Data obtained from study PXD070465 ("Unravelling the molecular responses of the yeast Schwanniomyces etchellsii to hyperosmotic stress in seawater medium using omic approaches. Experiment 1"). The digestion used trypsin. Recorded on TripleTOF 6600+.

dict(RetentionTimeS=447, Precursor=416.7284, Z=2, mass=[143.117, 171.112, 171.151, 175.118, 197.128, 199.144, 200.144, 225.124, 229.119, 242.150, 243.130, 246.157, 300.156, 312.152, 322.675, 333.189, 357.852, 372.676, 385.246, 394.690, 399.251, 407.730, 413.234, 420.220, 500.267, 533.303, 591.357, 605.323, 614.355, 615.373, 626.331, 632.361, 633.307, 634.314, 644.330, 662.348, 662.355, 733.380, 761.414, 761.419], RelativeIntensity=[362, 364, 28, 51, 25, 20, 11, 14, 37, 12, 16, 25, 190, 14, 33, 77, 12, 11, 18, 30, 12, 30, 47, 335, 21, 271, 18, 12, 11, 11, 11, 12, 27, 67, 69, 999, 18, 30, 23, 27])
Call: AVELSSAR
ID confidence: almost certain
Backbone bonds with an ion: 7 of 7
Residues the ladder does not order: none
Ions assigned: {"143.117": "a2", "171.112": "b2", "175.118": "y1", "229.119": "int VE", "246.157": "y2", "300.156": "b3", "322.675": "y6-H2O^2", "333.189": "y3", "385.246": "a4", "407.730": "p-H2O^2", "413.234": "b4", "420.220": "y4", "500.267": "b5", "533.303": "y5", "644.330": "y6-H2O", "662.348": "y6", "761.414": "y7"}